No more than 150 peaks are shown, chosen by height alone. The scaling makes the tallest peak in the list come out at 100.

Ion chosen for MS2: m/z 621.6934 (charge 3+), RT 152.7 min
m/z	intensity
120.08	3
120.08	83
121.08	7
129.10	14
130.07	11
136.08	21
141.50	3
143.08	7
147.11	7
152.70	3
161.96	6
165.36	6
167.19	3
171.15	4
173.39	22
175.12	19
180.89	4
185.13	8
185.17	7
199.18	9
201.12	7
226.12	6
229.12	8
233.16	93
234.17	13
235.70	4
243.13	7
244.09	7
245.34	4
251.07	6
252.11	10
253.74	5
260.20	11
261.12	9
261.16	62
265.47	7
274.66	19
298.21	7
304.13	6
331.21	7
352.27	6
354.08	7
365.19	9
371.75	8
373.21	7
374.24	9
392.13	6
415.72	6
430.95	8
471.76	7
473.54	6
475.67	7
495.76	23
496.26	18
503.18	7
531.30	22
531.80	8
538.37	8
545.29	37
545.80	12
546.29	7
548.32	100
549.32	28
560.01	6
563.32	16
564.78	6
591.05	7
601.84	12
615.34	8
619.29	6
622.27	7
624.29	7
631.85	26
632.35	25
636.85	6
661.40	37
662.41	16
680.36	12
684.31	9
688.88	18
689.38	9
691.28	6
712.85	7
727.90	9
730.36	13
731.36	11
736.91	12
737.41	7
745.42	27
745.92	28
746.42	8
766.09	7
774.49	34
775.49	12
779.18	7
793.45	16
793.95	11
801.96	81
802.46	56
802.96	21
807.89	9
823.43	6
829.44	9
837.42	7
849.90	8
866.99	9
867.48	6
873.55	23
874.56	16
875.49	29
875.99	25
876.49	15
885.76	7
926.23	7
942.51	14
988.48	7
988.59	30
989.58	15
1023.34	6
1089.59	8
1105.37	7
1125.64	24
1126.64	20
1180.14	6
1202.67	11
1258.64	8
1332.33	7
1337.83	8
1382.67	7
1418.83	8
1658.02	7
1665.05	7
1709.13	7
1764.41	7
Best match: LFILNHHDVLIPYLR
Assignment confidence: low, 50%
Runners-up: LFILNHHDVIIPYLR - low, 50%
Leucine and isoleucine cannot be told apart here.
Neutral mass: 1862.058 Da
Matched peaks under the best match: y4 = 548.32 | a2 = 233.16 | imm. F = 120.08 | y13++ = 801.96 | b2 = 261.16 | y13++ M+1 = 802.46 | b9++ = 545.29 | y5 = 661.40 | y6 = 774.49 | y8 = 988.59 | b7 = 875.49 | y12++ M+1 = 745.92 | y4 M+1 = 549.32 | y12++ = 745.42 | y10++ = 631.85 | y10++ M+1 = 632.35 | y9 = 1125.64 | b8++ = 495.76 | y7 = 873.55 | y4-NH3 = 531.30 | y13++ M+2 = 802.96 | imm. Y = 136.08 | y9 M+1 = 1126.64 | y1 = 175.12 | y4++ = 274.66 | b8++ M+1 = 496.26 | y11++ = 688.88 | y9++ = 563.32 | y5 M+1 = 662.41 | y7 M+1 = 874.56 | y13-NH3++ = 793.45 | b7 M+1 = 876.49 | y8 M+1 = 989.58 | a2 M+1 = 234.17 | b9++ M+1 = 545.80 | y12-NH3++ = 736.91 | b10++ = 601.84 | y6 M+1 = 775.49 | y11-NH3++ = 680.36 | b10 = 1202.67 | y13-NH3++ M+1 = 793.95 | int NH = 252.11 | y14-NH3++ = 866.99 | int LNH = 365.19 | b3 = 374.24 | int PY = 261.12 | y11++ M+1 = 689.38 | b9 = 1089.59 | b9++ M+2 = 546.29 | y12-NH3++ M+1 = 737.41 | imm. F M+1 = 121.08 | y5++ = 331.21 | y14-NH3++ M+1 = 867.48

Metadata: Experimental condition: organism: human gut microbiota; material: fecal microbes (stool). Proteolytic enzyme: trypsin. Recorded with HCD fragmentation (instrument: Orbitrap Fusion).